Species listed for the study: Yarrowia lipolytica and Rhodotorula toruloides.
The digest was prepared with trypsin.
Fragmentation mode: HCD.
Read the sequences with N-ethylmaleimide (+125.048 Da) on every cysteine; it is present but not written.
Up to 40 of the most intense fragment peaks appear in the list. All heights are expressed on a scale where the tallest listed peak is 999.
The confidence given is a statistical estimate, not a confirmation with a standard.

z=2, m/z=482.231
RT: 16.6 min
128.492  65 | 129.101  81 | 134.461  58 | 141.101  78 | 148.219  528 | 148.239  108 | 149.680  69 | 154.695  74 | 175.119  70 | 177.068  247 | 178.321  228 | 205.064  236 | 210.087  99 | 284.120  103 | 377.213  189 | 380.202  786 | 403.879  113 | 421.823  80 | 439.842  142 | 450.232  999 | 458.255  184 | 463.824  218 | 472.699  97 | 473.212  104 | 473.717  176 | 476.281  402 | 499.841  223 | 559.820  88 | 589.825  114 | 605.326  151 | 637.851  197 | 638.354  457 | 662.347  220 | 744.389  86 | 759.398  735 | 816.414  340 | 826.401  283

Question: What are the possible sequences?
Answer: M[Oxidation]GPGEVTTR
Confidence in the match: almost certain

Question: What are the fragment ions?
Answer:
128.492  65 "unknown" | 129.101  81 "unknown" | 134.461  58 "unknown" | 141.101  78 "unknown" | 148.219  528 "unknown" | 148.239  108 "unknown" | 149.680  69 "unknown" | 154.695  74 "unknown" | 175.119  70 "y1" | 177.068  247 "a2" | 178.321  228 "unknown" | 205.064  236 "b2" | 210.087  99 "unknown" | 284.120  103 "unknown" | 377.213  189 "y3" | 380.202  786 "y7++" | 403.879  113 "unknown" | 421.823  80 "unknown" | 439.842  142 "unknown" | 450.232  999 "prec-CH4SO++" | 458.255  184 "unknown" | 463.824  218 "unknown" | 472.699  97 "unknown" | 473.212  104 "unknown" | 473.717  176 "prec-NH3++" | 476.281  402 "y4" | 499.841  223 "unknown" | 559.820  88 "unknown" | 589.825  114 "unknown" | 605.326  151 "y5" | 637.851  197 "unknown" | 638.354  457 "unknown" | 662.347  220 "y6" | 744.389  86 "unknown" | 759.398  735 "y7" | 816.414  340 "y8" | 826.401  283 "unknown"